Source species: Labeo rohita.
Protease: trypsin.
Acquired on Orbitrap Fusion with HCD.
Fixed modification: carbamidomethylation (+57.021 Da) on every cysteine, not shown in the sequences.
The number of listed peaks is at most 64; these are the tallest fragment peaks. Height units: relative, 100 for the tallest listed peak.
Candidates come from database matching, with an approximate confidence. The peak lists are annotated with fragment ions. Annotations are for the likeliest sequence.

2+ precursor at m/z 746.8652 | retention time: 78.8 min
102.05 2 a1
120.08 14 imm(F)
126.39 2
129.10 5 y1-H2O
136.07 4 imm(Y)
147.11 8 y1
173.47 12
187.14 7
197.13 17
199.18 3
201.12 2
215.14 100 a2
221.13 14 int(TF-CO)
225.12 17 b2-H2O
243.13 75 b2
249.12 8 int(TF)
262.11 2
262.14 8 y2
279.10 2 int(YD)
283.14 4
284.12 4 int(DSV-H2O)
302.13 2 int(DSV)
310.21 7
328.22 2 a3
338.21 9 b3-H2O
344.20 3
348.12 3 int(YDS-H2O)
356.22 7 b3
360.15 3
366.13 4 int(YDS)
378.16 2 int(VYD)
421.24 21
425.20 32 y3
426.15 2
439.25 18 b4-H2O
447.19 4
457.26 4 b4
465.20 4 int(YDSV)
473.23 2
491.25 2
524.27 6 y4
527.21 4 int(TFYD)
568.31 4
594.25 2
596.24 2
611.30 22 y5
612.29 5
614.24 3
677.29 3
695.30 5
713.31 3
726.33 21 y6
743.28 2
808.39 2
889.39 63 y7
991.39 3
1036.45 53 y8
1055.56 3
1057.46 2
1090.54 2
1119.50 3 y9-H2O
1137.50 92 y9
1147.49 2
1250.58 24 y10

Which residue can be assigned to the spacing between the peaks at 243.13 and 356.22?
The difference is 113.09, which corresponds to leucine or isoleucine (L/I), residue mass 113.08.

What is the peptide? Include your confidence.
ELITFYDSVYDK
Est. probability: 99%

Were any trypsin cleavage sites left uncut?
None present.

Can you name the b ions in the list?
b2, b3 and b4.

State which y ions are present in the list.
y1, y2, y3, y4, y5, y6, y7, y8, y9 and y10.